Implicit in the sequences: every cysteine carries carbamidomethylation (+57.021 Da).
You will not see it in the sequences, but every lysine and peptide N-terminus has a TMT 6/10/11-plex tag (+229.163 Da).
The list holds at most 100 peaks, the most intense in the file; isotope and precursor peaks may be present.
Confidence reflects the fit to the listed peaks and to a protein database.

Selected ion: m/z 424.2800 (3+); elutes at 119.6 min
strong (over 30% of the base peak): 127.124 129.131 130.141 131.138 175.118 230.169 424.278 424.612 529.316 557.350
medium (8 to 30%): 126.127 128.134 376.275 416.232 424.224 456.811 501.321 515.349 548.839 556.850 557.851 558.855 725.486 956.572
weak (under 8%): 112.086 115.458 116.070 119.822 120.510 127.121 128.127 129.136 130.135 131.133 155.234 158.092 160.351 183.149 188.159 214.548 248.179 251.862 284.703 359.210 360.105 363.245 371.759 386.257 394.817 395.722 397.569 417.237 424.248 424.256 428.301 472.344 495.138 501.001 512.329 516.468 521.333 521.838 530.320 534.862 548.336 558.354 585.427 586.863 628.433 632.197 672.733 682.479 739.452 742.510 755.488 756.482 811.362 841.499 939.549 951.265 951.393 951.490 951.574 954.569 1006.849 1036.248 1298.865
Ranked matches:
1) EGLPLKR | 99%
Intensity explained: 72%; Bonds covered: 5 of 6; Protein match: 5-methyltetrahydropteroyltriglutamate--homocysteine S-methyltransferase (CHLRE_03g180750v5, A8JH37); Protein positions: 624-630; Precursor neutral mass: 1269.818 Da; Stretches of unproven order: P4-L5
Marked peaks: y1 +R at 175.118, y4 +PLK at 742.510, y4++ at 371.759, y5++ +L at 428.301, y6++ +G at 456.811, b1 +E at 359.210, b2 +G at 416.232, b3 +L at 529.316, b5 +PL at 739.452, y1-NH3 at 158.092, y2-NH3 at 515.349, y3-NH3 at 628.433, y4-NH3 at 725.486, y4-NH3++ at 363.245, a3 at 501.321, parent+++ at 424.278, immonium R-NH3 at 112.086, tag ion at 230.169, reporter ion at 126.127, reporter ion at 127.121, reporter ion at 127.124, reporter ion at 128.127, reporter ion at 128.134, reporter ion at 129.131, reporter ion at 129.136, reporter ion at 130.135, reporter ion at 130.141, reporter ion at 131.133, reporter ion at 131.138, b2 iso1 at 417.237, parent+++ iso1 at 424.612, b3 iso1 at 530.320

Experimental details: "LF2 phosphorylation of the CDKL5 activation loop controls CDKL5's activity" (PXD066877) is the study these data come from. Material from Chlamydomonas reinhardtii was analysed. Sample conditions: method: TMT 6-plex, Q Exactive Plus. The peptides result from digestion with trypsin. Frag. method: HCD.